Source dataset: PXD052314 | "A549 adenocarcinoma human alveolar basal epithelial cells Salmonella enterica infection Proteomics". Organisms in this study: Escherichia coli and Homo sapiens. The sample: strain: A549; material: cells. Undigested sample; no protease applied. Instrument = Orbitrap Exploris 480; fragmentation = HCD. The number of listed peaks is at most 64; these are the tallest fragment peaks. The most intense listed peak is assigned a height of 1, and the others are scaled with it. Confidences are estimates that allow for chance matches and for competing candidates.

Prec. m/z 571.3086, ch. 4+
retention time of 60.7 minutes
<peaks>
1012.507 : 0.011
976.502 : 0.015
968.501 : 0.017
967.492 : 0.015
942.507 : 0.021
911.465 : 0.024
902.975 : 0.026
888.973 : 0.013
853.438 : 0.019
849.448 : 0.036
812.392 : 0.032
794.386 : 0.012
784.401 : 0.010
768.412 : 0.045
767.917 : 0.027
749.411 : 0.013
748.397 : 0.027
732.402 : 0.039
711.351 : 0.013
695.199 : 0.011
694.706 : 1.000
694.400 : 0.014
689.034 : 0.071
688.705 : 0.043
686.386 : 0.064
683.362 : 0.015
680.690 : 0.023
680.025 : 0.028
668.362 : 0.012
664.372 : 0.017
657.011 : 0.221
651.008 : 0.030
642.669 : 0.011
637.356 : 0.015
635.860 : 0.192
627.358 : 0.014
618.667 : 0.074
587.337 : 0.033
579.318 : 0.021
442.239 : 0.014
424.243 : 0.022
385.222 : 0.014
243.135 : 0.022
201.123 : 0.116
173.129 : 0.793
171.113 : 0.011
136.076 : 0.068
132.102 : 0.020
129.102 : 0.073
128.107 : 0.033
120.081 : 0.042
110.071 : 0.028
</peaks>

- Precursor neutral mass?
  A neutral mass of 2281.205 Da follows from (m/z − 1.00728) × 4.

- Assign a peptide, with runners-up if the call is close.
  SILDRYYTPTISRERAVEL
Confidence in the match: almost certain, 99%
Lower-ranked matches: none in contention

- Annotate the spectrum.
  132.102  y1+
136.076  Imm-Y
171.113  int(AV)
173.129  a2+
201.123  b2+
243.135  y2-H2O+
385.222  int(LDR)
424.243  y11+++
587.337  y10++
618.667  y15+++
635.860  y11++
657.011  y16+++
686.386  y12++
694.706  y17+++
732.402  y18+++
748.397  b6+
767.917  y13++
768.412  y13++ M+1
849.448  y14++
911.465  b7+
942.507  y8-NH3+
976.502  y16-NH3++
1012.507  b8+

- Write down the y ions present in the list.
  y1, y10, y11, y12, y13, y14, y15, y16, y17 and y18.

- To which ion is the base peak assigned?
  m/z 694.706: y17+++, the last 17 residues (LDRYYTPTISRERAVEL), charge 3+.

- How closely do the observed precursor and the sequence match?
  We calculate m/z 571.3089, so the error is -0.6 ppm.